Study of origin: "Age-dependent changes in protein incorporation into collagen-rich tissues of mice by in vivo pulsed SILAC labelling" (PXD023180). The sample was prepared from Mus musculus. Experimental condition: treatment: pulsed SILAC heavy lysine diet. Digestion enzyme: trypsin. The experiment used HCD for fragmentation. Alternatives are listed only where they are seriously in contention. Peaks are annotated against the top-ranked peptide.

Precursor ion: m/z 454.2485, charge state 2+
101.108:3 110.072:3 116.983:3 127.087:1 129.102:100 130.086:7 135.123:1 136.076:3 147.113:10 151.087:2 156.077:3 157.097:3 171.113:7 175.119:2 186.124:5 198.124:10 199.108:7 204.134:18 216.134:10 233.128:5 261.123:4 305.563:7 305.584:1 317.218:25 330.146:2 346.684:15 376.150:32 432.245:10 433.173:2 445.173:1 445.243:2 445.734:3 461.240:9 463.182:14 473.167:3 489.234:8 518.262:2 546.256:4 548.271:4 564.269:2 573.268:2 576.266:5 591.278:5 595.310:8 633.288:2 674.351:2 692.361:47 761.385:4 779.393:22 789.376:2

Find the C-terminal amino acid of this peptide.
It is lysine (K).

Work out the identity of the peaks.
{"147.113": "y1 +K", "204.134": "y2 +G", "317.218": "y3 +I", "432.245": "y4 +D", "595.310": "y5 +Y", "692.361": "y6 +P", "346.684": "y6++", "779.393": "y7 +S", "216.134": "b2 +KS", "591.278": "b5 +PYD", "761.385": "b7 +IG", "129.102": "y1-H2O", "130.086": "y1-NH3", "186.124": "y2-H2O", "674.351": "y6-H2O", "198.124": "b2-H2O", "199.108": "b2-NH3", "573.268": "b5-H2O", "101.108": "a1", "445.243": "precursor-H2O++", "445.734": "precursor-NH3++", "171.113": "internal IG", "233.128": "internal PY-CO", "261.123": "internal PY", "376.150": "internal PYD", "463.182": "internal SPYD", "489.234": "internal PYDI", "546.256": "internal PYDIG", "136.076": "imm. Y"}

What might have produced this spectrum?
KSPYDIGK
Estimated confidence: high
Next best: nothing close